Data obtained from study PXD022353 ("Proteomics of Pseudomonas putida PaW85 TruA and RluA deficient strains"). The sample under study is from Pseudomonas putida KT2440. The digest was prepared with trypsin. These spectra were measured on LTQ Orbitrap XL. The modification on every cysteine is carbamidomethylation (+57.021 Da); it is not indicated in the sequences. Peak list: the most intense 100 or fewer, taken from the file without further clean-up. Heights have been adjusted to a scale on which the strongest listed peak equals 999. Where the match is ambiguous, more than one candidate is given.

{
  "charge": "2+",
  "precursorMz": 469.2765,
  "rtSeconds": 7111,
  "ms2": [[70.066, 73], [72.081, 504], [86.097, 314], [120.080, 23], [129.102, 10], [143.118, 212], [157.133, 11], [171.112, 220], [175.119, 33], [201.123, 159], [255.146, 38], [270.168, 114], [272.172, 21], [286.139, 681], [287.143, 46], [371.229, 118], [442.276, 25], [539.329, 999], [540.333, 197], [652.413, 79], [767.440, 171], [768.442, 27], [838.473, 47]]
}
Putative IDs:
1. VADIPGLPR	0.99
PTMs: none
Monoisotopic mass: 936.5393 Da
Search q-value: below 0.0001
Order not fixed by the main ion series: G6-L7
Peak annotations:
imm P 70.066
imm V 72.081
imm L/I 86.097
a(2) 143.118
b(2) 171.112
y(1) 175.119
y(2)-NH3 255.146
y(5) 2+ 270.168
y(2) 272.172
b(3) 286.139
b(3) M+1 287.143
y(4) 442.276
y(5) 539.329
y(5) M+1 540.333
y(6) 652.413
y(7) 767.440
y(7) M+1 768.442
y(8) 838.473